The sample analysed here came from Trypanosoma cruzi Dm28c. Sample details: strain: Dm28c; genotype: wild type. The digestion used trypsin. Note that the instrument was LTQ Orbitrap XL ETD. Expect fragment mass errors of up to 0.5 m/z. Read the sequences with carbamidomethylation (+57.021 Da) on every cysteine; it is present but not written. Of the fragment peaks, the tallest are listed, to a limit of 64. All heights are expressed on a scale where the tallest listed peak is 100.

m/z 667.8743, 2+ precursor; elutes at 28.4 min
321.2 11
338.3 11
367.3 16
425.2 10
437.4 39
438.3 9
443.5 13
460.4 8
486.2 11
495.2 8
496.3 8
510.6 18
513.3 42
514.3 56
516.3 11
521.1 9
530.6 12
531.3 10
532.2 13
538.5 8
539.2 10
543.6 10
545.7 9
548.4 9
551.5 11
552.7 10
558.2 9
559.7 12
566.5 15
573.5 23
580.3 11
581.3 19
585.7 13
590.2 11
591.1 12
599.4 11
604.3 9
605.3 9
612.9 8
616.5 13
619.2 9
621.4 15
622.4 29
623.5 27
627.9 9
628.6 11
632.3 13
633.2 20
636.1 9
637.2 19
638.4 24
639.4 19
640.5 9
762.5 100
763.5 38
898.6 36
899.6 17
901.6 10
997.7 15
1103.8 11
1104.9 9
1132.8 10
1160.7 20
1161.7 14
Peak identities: 338.3 is y(2) | 437.4 is y(3) | 566.5 is y(4) | 762.5 is y(6) | 510.6 is y(8)++ | 573.5 is b(5) | 898.6 is b(8) | 997.7 is b(9) | 1160.7 is b(10) | 548.4 is y(4)-H2O | 901.6 is y(7)-NH3 | 438.3 is y(3) iso1 | 763.5 is y(6) iso1 | 899.6 is b(8) iso1 | 1161.7 is b(10) iso1
Proposed sequence: LTTTRPVEVYR
Confidence: 0.98
Error: -1.0 ppm
Bonds covered: 6 of 10